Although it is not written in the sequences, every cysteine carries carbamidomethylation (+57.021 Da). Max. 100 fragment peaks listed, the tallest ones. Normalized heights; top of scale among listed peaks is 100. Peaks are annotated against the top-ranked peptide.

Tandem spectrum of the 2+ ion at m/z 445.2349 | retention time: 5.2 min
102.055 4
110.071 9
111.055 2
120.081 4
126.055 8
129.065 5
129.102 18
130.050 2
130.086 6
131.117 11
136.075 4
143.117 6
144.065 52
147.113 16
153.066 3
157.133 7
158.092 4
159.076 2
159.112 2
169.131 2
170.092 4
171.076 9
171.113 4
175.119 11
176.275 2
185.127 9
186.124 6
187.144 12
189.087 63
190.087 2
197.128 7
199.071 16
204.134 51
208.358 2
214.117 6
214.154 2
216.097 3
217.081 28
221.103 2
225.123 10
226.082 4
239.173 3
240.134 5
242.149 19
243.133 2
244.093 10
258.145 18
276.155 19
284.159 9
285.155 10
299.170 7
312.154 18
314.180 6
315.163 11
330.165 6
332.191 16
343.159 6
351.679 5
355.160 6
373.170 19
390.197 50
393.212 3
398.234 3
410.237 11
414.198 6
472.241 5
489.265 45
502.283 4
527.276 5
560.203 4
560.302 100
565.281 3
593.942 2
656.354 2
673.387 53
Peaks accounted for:
102.055 → E immonium
129.102 → y1-18
130.086 → y1-17
143.117 → int. AV-28
147.113 → y1
157.133 → int. LA-28
171.113 → int. AV
185.127 → int. LA
186.124 → int. VN-28
189.087 → a2
190.087 → a2 M+1
199.071 → b2-18
214.117 → int. VN
216.097 → int. NE-28
217.081 → b2
226.082 → int. NE-18
244.093 → int. NE
258.145 → y2-18
276.155 → y2
285.155 → int. AVN
312.154 → b3-18
330.165 → b3
343.159 → int. VNE
373.170 → y3-17
390.197 → y3
414.198 → int. AVNE
472.241 → y4-17
489.265 → y4
560.302 → y5
656.354 → y6-17
673.387 → y6
Suggested sequence: DTLAVNEK
Probability correct: 0.99
Molecular formula: C37H64N10O15
Theoretical neutral mass: 888.4553 Da
Explained intensity: 62%
Cleavages seen: 6 of 7
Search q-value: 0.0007
Precursor neutral mass: 888.455 Da

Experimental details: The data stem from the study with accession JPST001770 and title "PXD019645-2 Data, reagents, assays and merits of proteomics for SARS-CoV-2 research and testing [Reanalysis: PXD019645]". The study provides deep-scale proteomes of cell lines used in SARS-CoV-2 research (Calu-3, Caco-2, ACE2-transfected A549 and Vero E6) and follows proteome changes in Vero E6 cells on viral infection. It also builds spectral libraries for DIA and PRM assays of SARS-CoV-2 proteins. Digestion protease: trypsin. MS used: Orbitrap Fusion Lumos.